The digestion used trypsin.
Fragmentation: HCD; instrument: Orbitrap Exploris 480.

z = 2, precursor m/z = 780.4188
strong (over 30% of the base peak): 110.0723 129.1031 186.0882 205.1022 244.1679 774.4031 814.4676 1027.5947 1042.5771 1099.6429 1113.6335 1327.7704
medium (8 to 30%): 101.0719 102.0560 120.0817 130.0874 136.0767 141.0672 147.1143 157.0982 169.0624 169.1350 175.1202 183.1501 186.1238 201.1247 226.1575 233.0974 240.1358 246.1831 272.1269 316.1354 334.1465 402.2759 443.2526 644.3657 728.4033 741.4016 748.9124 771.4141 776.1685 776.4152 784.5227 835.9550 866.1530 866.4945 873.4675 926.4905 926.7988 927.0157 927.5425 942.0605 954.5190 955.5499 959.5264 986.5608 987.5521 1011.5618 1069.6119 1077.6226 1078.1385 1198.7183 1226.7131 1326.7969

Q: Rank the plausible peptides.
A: TMTLADLGLSALEPK
Probability: 90%
Could also be: none

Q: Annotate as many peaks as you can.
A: 147.1143 y1, 244.1679 y2, 644.3657 y6, 814.4676 y8, 1042.5771 y10, 1113.6335 y11, 1226.7131 y12, 1327.7704 y13, 233.0974 b2, 334.1465 b3, 129.1031 y1-H2O, 130.0874 y1-NH3, 226.1575 y2-H2O, 316.1354 b3-H2O, 205.1022 a2, 771.4141 prec-H2O++, 102.0560 immonium E
Further peaks fit a co-eluting peptide: ANVGDIVTIEKVLLVEQDGVVK/3 at m/z 780.12, with 186.0882 b2, 246.1831 y2, 402.2759 y4, 774.4031 y7, 986.5608 y9, 1099.6429 y10, 1198.7183 y11